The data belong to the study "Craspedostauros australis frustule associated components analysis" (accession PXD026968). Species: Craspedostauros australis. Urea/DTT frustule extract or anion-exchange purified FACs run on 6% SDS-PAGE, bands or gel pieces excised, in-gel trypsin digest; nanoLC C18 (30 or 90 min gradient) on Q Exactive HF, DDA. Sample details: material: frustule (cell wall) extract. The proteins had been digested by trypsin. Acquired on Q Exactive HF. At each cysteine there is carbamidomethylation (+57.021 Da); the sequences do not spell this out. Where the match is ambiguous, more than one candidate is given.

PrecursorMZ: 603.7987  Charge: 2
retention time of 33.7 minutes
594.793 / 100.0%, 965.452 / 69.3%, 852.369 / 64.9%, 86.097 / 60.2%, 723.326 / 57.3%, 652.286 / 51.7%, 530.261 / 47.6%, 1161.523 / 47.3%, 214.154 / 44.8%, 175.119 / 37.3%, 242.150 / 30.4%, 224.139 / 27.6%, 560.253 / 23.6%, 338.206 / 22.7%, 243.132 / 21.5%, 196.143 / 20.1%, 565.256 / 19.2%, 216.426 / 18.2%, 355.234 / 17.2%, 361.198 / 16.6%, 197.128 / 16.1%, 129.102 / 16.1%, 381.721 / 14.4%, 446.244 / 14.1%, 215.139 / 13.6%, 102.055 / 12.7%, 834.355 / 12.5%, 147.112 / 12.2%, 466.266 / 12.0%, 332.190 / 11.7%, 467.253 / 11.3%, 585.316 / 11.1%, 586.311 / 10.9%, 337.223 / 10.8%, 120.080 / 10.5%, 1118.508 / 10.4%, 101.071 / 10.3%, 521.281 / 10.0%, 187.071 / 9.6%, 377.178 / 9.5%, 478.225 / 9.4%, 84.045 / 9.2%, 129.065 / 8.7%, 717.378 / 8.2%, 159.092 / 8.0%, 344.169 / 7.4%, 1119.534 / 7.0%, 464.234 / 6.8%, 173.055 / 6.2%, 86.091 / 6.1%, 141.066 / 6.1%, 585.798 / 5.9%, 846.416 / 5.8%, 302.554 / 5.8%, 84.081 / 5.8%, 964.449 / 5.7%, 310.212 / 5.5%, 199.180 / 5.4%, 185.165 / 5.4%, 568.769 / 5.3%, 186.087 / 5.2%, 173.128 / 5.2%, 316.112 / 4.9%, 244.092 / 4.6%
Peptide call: QLLEASSTSDR (probable)
Mods: none
Mass error: -4.9 ppm
Source protein: Uncharacterized protein (CAUS1442_LOCUS1518, A0A7R9WMG6)
Position in protein: 60-70
Fragment assignments: 84.045 is imm. E-H2O, 86.097 is imm. L/I, 101.071 is a1+, 102.055 is imm. E, 175.119 is y1+, 214.154 is a2+, 215.139 is internal-LE-CO, 224.139 is b2-H2O+, 242.150 is b2+, 243.132 is internal-LE, 337.223 is b3-H2O+, 338.206 is b3-NH3+, 355.234 is b3+, 377.178 is y3+, 466.266 is b4-H2O+, 467.253 is b4-NH3+, 478.225 is y4+, 565.256 is y5+, 594.793 is precursor-H2O++, 652.286 is y6+, 723.326 is y7+, 834.355 is y8-H2O+, 852.369 is y8+, 965.452 is y9+